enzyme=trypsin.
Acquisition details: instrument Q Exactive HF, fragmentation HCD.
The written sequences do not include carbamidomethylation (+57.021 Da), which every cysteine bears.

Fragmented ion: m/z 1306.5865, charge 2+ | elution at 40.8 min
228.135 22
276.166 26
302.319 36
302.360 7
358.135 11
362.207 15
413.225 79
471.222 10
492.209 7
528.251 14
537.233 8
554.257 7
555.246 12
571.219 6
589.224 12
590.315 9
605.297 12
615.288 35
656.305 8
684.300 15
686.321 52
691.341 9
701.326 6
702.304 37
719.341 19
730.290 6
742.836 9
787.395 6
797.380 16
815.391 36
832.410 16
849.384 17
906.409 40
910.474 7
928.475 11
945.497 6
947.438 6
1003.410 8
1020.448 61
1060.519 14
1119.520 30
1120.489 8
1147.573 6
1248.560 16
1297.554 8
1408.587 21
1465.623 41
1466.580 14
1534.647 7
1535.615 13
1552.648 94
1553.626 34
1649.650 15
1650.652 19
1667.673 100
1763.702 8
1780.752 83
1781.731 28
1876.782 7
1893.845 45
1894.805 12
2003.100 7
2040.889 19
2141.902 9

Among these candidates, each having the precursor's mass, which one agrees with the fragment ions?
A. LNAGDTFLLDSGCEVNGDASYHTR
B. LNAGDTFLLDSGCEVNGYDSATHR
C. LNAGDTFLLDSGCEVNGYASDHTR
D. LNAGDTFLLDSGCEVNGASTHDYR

Candidate C, LNAGDTFLLDSGCEVNGYASDHTR. Ion matches (b and y): 22 for A, 22 for B, 25 for C and 20 for D.

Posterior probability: 0.99
Marked peaks: y15 at 1667.673, y14 at 1552.648, y16 at 1780.752, y3 at 413.225, y9 at 1020.448, y6 at 686.321, y17 at 1893.845, y13 at 1465.623, y8 at 906.409, b7-NH3 at 702.304, b8-NH3 at 815.391, y5 at 615.288, y10 at 1119.520, y2 at 276.166, b2 at 228.135, y12 at 1408.587, b7 at 719.341, y15-NH3 at 1650.652, y18 at 2040.889, y7 at 849.384, b8 at 832.410, y11 at 1248.560, y15-H2O at 1649.650, TFL internal at 362.207, b10 at 1060.519, y4 at 528.251, y14-NH3 at 1535.615, b6-NH3 at 555.246, NAGD internal at 358.135, b9-NH3 at 928.475, b5 at 471.222, a7 at 691.341, y20-NH3(2+) at 1120.489, y9-NH3 at 1003.410, y16-NH3 at 1763.702, b6-H2O at 554.257, y14-H2O at 1534.647, y17-NH3 at 1876.782, b9 at 945.497, b7-H2O at 701.326, y17(2+) at 947.438, b11 at 1147.573